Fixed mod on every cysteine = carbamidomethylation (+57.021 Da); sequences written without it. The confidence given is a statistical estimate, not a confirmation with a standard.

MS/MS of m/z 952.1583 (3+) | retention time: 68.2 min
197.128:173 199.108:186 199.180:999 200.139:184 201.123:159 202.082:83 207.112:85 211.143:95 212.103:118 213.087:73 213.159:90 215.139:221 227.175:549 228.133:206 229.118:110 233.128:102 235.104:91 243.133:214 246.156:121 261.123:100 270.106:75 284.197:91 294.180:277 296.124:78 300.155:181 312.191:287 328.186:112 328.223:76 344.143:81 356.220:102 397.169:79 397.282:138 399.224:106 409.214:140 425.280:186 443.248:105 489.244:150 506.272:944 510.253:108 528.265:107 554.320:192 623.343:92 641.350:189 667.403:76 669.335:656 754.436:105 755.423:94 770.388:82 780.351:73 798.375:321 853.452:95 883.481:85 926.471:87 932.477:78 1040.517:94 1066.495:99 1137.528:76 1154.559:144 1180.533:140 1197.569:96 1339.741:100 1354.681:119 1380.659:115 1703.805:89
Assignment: unassigned

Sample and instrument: The proteins underwent trypsin digestion. How were the ions fragmented? By HCD.